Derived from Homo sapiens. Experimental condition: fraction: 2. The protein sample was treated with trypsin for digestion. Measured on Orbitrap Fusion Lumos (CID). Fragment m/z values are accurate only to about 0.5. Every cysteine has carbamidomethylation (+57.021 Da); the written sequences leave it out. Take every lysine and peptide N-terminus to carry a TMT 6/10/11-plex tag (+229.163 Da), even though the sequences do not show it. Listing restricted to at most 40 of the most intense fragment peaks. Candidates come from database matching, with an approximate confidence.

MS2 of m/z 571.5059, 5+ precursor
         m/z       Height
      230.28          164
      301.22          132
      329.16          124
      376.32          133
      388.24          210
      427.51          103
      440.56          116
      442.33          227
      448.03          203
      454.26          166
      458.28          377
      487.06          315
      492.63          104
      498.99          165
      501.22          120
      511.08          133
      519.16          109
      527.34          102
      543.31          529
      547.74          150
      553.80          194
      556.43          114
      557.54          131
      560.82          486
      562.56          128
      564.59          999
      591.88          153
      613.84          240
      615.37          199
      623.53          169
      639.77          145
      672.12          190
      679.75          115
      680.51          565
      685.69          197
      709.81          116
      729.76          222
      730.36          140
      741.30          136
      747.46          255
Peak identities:
mz,ion
376.32,y1 +K
741.30,y4 +HDL
623.53,y8++
680.51,y9++ +N
301.22,b1 +A
388.24,b2 +S
615.37,b4 +LN
501.22,b3 or y6++
Best candidate: ASLNPSDTPPSVVNEDFLHDLK
Estimated confidence: 0.99
Could also be: none in contention
Mods: only the fixed ones; Molecular formula: C121[13C]8H203N29[15N]2O41; Calculated monoisotopic mass: 2852.4962 Da; Mass error: -1.1 ppm; Intensity explained: 19%; Cleavages seen: 7 of 21; Organism: Homo sapiens; Neutral mass: 2852.493 Da; Order taken from the database: L3-N4, P5-V13, E15-L18, H19-L21